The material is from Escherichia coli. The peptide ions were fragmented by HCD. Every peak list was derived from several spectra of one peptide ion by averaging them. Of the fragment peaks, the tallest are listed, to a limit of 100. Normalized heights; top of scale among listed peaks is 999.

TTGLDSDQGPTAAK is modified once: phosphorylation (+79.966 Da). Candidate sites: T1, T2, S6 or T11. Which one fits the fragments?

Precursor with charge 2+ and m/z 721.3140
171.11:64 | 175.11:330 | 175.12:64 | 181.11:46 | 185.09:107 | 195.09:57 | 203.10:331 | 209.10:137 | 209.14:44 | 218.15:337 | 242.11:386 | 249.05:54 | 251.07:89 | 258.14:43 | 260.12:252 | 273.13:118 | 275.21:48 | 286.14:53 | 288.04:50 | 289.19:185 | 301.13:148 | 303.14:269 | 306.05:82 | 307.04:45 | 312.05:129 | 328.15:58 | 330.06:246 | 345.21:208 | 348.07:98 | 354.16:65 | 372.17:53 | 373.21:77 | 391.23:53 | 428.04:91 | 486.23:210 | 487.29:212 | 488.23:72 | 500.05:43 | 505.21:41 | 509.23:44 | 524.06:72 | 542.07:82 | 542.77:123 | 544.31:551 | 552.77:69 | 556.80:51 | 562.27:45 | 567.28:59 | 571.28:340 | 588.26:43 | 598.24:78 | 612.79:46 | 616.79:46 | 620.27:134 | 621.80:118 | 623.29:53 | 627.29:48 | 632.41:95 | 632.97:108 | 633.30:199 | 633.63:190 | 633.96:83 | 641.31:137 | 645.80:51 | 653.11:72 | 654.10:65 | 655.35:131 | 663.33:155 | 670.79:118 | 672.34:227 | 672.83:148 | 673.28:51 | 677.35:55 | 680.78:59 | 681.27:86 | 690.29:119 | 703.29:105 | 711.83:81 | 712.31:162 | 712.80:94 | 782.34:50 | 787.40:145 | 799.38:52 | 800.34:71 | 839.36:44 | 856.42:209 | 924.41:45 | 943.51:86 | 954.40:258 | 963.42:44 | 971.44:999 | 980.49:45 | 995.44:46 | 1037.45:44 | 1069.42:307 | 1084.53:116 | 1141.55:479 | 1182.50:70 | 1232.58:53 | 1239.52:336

Take b2 at 203.10, y10 at 1069.42 and y12 at 1239.52: this evidence fits S6 and not T2. The site that agrees with b2 at 203.10, y10 at 1069.42 and y12 at 1239.52 is S6 and not T1. S6 fits y5 at 487.29, y6 at 544.31 and y8 at 787.40; the alternative, T11, fails to. TTGLDS(ph)DQGPTAAK, modified at S6.

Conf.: 99%
Annotation:
171.11 internal-GL
175.11 a2
185.09 b2-H2O
203.10 b2
218.15 y2
242.11 b3-H2O
260.12 b3
286.14 internal-GLD
289.19 y3
345.21 a4
373.21 b4
486.23 y10-H3PO4^2
487.29 y5
488.23 b5
542.77 y11-H3PO4^2
544.31 y6
571.28 y12-H3PO4^2
620.27 y12^2
621.80 y13-H3PO4^2
670.79 y13^2
712.31 precursor-H2O^2
712.80 precursor-NH3^2
787.40 y8
800.34 b8-H3PO4
856.42 y9-H3PO4
954.40 y9
971.44 y10-H3PO4
1069.42 y10
1084.53 y11-H3PO4
1141.55 y12-H3PO4
1182.50 y11
1239.52 y12